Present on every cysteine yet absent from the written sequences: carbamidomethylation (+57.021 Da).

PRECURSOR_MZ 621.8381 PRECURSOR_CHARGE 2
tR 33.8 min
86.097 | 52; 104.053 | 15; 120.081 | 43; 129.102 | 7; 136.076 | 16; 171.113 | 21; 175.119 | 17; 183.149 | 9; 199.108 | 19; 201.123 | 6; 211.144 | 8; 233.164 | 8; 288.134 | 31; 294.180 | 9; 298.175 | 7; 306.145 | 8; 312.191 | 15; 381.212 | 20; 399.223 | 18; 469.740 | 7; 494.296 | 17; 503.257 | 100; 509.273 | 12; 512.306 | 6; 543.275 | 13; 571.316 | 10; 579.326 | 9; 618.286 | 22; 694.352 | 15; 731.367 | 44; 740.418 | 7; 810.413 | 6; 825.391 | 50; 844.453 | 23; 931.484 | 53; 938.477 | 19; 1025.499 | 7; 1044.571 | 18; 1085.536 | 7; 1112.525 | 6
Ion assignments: 86.097: immonium L/I, 171.113: a2, 175.119: y1, 183.149: internal-PL-28, 199.108: b2, 201.123: internal-LS, 211.144: internal-PL, 294.180: b3-18, 298.175: internal-PLS, 312.191: b3, 381.212: b4-18, 399.223: b4, 494.296: b5-18, 503.257: y5, 512.306: b5, 571.316: y11(2+), 618.286: y6, 731.367: y7, 740.418: b7, 844.453: y8, 931.484: y9, 1044.571: y10
Proposed peptides: {"TPLSIIDPSSGR": "secure"}
Formula: C53H91N15O19 | Monoisotopic mass: 1241.6616 Da | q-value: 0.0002 | Order not fixed by the main ion series: P8-G11

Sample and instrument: Proteins were cut into peptides with trypsin. Analysis was carried out on Q Exactive Plus.